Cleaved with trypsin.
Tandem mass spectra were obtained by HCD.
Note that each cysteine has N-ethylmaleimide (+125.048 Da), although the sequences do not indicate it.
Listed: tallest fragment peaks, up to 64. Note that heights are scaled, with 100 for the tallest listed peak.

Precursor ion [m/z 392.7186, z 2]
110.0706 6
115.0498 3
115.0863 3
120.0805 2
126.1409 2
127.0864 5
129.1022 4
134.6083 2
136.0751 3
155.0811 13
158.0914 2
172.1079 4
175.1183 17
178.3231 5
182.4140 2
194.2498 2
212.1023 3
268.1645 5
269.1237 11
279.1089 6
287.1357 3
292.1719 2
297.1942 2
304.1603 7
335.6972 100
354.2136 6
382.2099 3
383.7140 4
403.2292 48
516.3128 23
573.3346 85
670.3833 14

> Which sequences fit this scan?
{"GGPGIVER": "confident"}

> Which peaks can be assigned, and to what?
115.0498 (b2), 127.0864 (GP-CO internal), 155.0811 (GP internal), 158.0914 (y1-NH3), 175.1183 (y1), 212.1023 (b3), 268.1645 (PGI internal), 269.1237 (b4), 287.1357 (y2-NH3), 304.1603 (y2), 335.6972 (y6²⁺), 354.2136 (a5), 382.2099 (b5), 383.7140 (prec-H2O²⁺), 403.2292 (y3), 516.3128 (y4), 573.3346 (y5), 670.3833 (y6)

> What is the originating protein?
Dynactin subunit 4 (RHTO0S_13e00518g, A0A061BFQ2, Rhodotorula toruloides), residues 501 to 508 (shared; other genes: 3).

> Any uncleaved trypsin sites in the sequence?
Missed sites: 0.

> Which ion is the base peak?
m/z 335.6972 is y6²⁺: the last 6 residues (PGIVER), charge 2+.

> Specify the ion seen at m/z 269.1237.
The ion at m/z 269.1237 is b4, corresponding to the first 4 residues (GGPG), charge 1+.